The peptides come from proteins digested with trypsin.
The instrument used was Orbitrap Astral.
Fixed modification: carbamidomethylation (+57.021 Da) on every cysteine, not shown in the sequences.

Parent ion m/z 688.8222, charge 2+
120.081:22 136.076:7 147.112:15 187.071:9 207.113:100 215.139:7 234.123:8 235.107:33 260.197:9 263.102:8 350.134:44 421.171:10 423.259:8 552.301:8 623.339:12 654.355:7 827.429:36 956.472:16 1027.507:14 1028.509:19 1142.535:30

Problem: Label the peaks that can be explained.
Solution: 207.113 a2 | 350.134 b3 | 827.429 y7 | 235.107 b2 | 1142.535 y10 | 120.081 immonium F | 956.472 y8 | 147.112 y1 | 1027.507 y9 | 623.339 y5 | 421.171 b4 | 187.071 internal-DA | 260.197 y2 | 263.102 internal-FD | 423.259 y3 | 552.301 y4 | 136.076 immonium Y

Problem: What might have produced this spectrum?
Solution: SFDAEGFAEYLK
Probability correct: 99%
Other possibilities: none in contention

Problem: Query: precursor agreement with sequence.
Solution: Computed m/z 688.8221, giving +0.2 ppm error.

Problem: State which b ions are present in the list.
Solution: b2, b3 and b4.

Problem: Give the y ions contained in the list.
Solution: y1, y2, y3, y4, y5, y7, y8, y9 and y10.

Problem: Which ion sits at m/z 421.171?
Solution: m/z: 421.171 | Ion: b4 | Description: the first 4 residues (SFDA), charge 1+